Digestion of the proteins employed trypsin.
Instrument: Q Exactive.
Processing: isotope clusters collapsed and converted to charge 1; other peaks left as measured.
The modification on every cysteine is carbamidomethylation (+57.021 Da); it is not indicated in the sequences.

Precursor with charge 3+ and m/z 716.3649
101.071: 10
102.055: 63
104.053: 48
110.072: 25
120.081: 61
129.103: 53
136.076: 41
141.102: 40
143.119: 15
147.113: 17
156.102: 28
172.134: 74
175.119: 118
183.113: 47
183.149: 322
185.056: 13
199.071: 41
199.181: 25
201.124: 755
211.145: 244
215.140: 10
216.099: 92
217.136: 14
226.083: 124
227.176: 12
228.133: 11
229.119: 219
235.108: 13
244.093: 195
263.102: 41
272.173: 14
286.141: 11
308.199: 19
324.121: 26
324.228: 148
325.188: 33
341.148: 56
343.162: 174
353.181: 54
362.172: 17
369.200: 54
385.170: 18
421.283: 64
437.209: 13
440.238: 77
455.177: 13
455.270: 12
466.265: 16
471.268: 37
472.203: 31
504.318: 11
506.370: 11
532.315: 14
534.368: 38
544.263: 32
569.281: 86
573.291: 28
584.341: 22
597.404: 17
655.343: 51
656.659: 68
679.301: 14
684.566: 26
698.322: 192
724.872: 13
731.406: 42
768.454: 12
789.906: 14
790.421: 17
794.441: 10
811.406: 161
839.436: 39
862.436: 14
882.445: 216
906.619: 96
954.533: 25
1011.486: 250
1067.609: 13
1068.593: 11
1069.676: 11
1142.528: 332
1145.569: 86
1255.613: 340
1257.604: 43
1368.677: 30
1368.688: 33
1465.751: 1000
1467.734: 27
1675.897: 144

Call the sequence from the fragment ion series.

Precursor (3+) at m/z 716.3649: neutral mass 2146.073 Da.

y ions read from the C-terminal end; the starting point is water plus a proton (19.018):
y1 175.119: +156.101 = R
y3 369.200: +194.081 = a mass that would fit G + H
y4 440.238: +71.038 = A
y5 569.281: +129.043 = E
y6 698.322: +129.041 = E
y7 811.406: +113.084 = L/I
y8 882.445: +71.039 = A
y9 1011.486: +129.041 = E
y10 1142.528: +131.042 = M
y11 1255.613: +113.085 = L/I
y12 1368.688: +113.075 = L/I
y13 1465.751: +97.063 = P
y15 1675.897: +210.146 = a mass that would fit L/I + P
From: last y ion; to: whole peptide (MH+); difference: 471.18 = residues left unassigned

b ladder from the N-terminus, baseline proton = 1.007:
b2 229.119: +228.112 = a mass that would fit D + L/I, or E + V, or M + P
b3 343.162: +114.043 = N
b4 472.203: +129.041 = E

These singly charged ions give only part of the sequence: [gap 228.112]NE[gap 210.146]PLLMEALEEA[gap 194.081]R. L is written for L/I.

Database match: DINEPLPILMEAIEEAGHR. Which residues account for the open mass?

DI accounts for the 228.112 gap (calc. 228.111).
PL accounts for the 210.146 gap (calc. 210.137).
GH accounts for the 194.081 gap (calc. 194.080).
Peptide mass: 2146.073 Da (calculated).

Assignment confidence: near certain
Assignments:
102.055 → immonium E
104.053 → immonium M
110.072 → immonium H
175.119 → y1
183.149 → PL-CO internal
199.181 → IL-CO internal
201.124 → a2
211.145 → PL internal
216.099 → NE-CO internal
226.083 → NE-H2O internal
227.176 → IL internal
228.133 → IN internal
229.119 → b2
244.093 → NE internal
308.199 → PLP internal
324.228 → LPI internal
341.148 → y6-NH3 2+
343.162 → b3
369.200 → y3
421.283 → PLPI internal
440.238 → y4
455.177 → b4-NH3
455.270 → PILM internal
472.203 → b4
534.368 → PLPIL internal
569.281 → y5
698.322 → y6
724.872 → y13-NH3 2+
811.406 → y7
882.445 → y8
1011.486 → y9
1142.528 → y10
1255.613 → y11
1368.688 → y12
1465.751 → y13
1675.897 → y15